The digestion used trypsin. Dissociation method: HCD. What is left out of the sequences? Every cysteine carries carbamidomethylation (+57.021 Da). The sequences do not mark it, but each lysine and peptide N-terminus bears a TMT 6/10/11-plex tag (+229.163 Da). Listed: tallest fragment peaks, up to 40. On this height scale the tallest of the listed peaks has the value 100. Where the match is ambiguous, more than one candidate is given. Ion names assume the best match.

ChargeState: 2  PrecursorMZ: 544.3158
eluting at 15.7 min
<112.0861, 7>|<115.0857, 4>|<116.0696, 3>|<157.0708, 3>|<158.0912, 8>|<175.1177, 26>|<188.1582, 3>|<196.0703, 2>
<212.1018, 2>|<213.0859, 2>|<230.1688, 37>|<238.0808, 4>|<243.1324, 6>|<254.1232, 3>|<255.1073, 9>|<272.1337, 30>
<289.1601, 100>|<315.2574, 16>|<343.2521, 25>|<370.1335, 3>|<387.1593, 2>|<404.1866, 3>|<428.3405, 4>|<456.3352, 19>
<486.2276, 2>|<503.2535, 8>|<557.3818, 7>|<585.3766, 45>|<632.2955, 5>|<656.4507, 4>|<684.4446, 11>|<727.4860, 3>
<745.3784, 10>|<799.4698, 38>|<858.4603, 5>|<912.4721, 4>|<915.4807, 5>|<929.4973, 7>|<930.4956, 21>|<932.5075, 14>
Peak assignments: y1+ 175.1177 | y2+ 289.1601 | y3+ 404.1866 | y4+ 503.2535 | y5+ 632.2955 | y6+ 745.3784 | b1+ 343.2521 | b2+ 456.3352 | b3+ 585.3766 | b4+ 684.4446 | b5+ 799.4698 | y1-NH3+ 158.0912 | y2-NH3+ 272.1337 | y3-NH3+ 387.1593 | y4-NH3+ 486.2276 | a1+ 315.2574 | a2+ 428.3405 | a3+ 557.3818 | a4+ 656.4507 | int. LE 243.1324 | R-NH3 immonium 112.0861 | whole tag 230.1688
Sequence: LLEVDNR
How sure: 99%
PTMs: only the fixed ones
Formula: C44[13C]4H83N12[15N]O15
Share of listed intensity explained: 81%
Cleavages seen: 6 of 6
Order not shown by the fragments: none